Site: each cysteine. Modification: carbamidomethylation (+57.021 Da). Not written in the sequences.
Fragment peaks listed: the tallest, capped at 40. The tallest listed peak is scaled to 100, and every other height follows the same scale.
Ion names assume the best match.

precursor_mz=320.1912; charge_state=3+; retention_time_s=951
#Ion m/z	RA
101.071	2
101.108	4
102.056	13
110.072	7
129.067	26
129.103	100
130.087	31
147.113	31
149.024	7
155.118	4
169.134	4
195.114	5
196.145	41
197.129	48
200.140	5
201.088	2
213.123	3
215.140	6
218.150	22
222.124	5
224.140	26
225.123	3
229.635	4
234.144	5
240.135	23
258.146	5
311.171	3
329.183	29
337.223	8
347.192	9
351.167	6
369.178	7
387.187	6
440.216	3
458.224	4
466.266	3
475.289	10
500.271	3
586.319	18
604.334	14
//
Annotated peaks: 147.113 (y_1) | 218.150 (y_2) | 347.192 (y_3) | 475.289 (y_4) | 604.334 (y_5) | 129.103 (y_1-H2O) | 130.087 (y_1-NH3) | 200.140 (y_2-H2O) | 329.183 (y_3-H2O) | 229.635 (y_4-NH3 2+) | 586.319 (y_5-H2O) | 224.140 (b_2-H2O) | 225.123 (b_2-NH3) | 337.223 (b_3-H2O) | 466.266 (b_4-H2O) | 101.071 (a_1) | 369.178 (internal-EKE-H2O) | 387.187 (internal-EKE) | 458.224 (internal-EKEA) | 500.271 (internal-IEKE) | 101.108 (imm. K) | 102.056 (imm. E)
Candidates, best first:
- QIIEKEAK | 0.99
Modifications: none | Chemical formula: C42H75N11O14 | Error: +2.4 ppm | Measured neutral mass: 957.552 Da

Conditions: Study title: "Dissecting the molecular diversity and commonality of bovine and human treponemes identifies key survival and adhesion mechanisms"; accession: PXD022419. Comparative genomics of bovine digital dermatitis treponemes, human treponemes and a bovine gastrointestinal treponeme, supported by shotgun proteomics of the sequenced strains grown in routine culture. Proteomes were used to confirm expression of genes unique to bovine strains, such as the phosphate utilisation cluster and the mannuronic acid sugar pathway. Digested with trypsin. Instrument: Q Exactive.